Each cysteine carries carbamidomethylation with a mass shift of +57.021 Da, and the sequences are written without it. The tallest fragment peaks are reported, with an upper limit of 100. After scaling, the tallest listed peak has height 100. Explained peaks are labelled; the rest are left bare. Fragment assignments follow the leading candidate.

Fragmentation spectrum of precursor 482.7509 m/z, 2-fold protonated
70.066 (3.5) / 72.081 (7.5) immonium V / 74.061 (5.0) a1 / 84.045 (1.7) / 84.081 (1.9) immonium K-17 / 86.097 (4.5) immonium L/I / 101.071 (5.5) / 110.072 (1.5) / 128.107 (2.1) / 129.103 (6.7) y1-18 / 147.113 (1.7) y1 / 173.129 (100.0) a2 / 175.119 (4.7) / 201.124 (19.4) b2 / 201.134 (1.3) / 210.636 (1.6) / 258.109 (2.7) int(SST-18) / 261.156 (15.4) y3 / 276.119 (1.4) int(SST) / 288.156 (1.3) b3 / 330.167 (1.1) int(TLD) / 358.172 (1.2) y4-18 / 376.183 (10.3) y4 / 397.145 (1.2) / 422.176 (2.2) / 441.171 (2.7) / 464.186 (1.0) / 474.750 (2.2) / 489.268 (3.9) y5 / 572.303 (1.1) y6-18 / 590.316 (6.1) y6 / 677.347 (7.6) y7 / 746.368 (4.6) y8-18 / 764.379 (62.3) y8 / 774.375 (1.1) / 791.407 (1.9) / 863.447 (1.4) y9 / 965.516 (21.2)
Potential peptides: {"TVSSTLDGGK": 0.99}
Modified residues: none; Molecular formula: C39H69N11O17; Calculated mass: 963.4873 Da; Mass error: -0.0 ppm; Share of listed intensity explained: 83%; Bonds covered: 8 of 9; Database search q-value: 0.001; Protein: Putative Surface associated S-layer protein (NCAV_0187, A0A2K5AP30); Location: 1190-1199

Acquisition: The sample was prepared from Candidatus Nitrosocaldus cavascurensis. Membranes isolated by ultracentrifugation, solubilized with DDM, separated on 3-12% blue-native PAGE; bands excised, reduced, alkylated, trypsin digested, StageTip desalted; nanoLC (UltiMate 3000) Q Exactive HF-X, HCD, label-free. Sample conditions: material: cell membrane fraction; medium: freshwater medium with 1 mM ammonium chloride and 1 mM pyruvate; setting: bioreactor batch culture at 68 °C, pH 7.0; extract: n-dodecyl-beta-D-maltoside solubilized membrane proteins, blue-native PAGE gel bands. Protein cleavage by trypsin. Multiply charged fragments may be listed at their singly charged m/z, since the data were charge-deconvoluted.